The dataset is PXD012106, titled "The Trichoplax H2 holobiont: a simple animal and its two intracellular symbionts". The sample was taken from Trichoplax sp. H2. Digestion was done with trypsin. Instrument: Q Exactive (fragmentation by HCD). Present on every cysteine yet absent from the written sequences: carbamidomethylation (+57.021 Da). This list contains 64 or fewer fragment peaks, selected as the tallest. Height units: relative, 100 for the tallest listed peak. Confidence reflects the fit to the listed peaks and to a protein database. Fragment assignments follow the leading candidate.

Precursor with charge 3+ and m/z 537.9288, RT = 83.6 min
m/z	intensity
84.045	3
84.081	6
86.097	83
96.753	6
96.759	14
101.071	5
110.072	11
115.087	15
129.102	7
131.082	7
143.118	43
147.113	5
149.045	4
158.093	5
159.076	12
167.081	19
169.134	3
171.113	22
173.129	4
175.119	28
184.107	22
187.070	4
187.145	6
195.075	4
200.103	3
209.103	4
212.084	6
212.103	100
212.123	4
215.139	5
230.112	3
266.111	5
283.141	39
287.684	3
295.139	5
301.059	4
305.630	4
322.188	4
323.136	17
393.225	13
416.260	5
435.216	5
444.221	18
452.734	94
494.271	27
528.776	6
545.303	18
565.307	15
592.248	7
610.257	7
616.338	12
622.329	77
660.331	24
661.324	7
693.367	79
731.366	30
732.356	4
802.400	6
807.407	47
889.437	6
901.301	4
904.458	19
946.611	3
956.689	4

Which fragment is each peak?
175.119 y1+ +R
416.260 y3+ +QL
545.303 y4+ +E
660.331 y5+ +D
731.366 y6+ +A
802.400 y7+ +A
889.437 y8+ +S
209.103 b2+ +AH
610.257 b6+
305.630 b6++
158.093 y1-NH3+
592.248 b6-H2O+
212.103 int SAA-H2O
230.112 int SAA
84.045 immonium E-H2O
86.097 immonium L/I
101.071 immonium Q
110.072 immonium H

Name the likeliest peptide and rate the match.
AHDQGTLSAADEQLR
Posterior probability: 0.99